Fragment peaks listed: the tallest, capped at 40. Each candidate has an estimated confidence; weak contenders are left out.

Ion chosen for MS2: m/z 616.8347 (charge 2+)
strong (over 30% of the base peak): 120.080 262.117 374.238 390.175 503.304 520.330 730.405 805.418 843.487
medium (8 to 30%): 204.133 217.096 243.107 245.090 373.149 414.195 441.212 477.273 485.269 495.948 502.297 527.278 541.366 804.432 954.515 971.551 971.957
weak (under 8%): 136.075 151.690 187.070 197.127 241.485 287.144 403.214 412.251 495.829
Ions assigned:
120.080	Imm-F
204.133	y2
243.107	int. NQ
245.090	b2-17
262.117	b2
373.149	b3-17
374.238	y4
390.175	b3
412.251	int. LQGI
414.195	int. DLQG
477.273	y9-18^2
485.269	y5-17
502.297	y5
730.405	y7
843.487	y8
954.515	y9-17
971.551	y9
Rank 1: FNQIDLQGIGK (prob. 99%)
Modifications: none
Formula: C55H89N15O17
Precursor mass error: -1.0 ppm
Explained intensity: 63%
Backbone bonds with an ion: 6 of 10
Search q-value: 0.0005
Organism: Spironucleus salmonicida

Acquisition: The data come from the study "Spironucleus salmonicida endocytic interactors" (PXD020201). The sample analysed here came from Spironucleus salmonicida. The study looks at the endocytic system of Giardia lamblia and related metamonads, including clathrin heavy chain (CHC) and light chain across lineages. For Spironucleus salmonicida, HA-tagged CHC interactors were identified by native (non-cross-linked) co-immunoprecipitation, with co-IPs from non-transgenic wild-type parasites as controls. Enzymatic digestion was performed using trypsin. The measurements were made on Orbitrap Fusion Lumos.